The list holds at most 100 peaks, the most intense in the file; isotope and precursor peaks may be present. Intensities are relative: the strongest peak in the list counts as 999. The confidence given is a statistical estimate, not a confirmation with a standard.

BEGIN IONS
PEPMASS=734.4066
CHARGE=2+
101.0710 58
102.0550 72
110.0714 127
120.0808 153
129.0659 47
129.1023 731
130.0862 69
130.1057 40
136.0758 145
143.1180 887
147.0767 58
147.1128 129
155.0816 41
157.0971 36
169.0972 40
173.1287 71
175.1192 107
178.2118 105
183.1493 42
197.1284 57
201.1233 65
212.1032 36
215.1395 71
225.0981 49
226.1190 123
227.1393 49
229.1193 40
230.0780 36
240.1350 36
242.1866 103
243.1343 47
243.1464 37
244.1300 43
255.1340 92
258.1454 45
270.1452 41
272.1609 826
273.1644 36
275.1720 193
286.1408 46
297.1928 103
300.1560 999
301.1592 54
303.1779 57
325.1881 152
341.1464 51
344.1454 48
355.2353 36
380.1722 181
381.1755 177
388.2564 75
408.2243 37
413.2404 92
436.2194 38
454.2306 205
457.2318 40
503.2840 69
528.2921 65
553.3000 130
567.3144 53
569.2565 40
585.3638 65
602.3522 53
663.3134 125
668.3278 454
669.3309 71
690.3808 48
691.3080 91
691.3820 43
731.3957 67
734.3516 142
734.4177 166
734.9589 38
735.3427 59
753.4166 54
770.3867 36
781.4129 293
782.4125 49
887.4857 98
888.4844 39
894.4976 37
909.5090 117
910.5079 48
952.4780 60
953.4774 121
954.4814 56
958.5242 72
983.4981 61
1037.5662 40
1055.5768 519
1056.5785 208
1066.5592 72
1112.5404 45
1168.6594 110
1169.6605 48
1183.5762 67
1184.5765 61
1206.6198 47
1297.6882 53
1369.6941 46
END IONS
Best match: not identified
Measured neutral mass: 1466.799 Da

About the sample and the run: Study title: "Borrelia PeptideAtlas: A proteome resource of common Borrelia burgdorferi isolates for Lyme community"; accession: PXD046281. Species sampled: Borreliella burgdorferi. Recorded for this sample: run type: fraction series; strain: B31-5A4; extract: total proteome, high pH reversed-phase fractionation; fraction: fraction 13.